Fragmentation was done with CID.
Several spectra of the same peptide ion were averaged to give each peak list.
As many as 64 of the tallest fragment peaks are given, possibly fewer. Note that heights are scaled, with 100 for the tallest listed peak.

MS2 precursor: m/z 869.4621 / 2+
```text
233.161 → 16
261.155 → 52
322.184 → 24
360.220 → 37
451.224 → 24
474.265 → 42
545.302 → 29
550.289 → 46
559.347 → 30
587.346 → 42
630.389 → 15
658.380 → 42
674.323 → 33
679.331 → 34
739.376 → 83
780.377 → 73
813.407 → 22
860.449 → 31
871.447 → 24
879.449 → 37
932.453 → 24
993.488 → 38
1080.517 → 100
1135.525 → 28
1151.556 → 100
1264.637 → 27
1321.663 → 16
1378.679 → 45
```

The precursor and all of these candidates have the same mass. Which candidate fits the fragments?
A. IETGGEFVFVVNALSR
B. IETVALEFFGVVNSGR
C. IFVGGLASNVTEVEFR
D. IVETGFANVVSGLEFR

C fits best.

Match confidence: 99%
Annotation:
a2 233.16
b2 261.16
y2 322.18
b3 360.22
y3 451.22
b5 474.27
y4 550.29
a6 559.35
b6 587.35
a7 630.39
b7 658.38
y5 679.33
y14 2+ 739.38
y6 780.38
precursor-H2O 2+ 860.45
y7 879.45
y8 993.49
y9 1080.52
y10 1151.56
y11 1264.64
y12 1321.66
y13 1378.68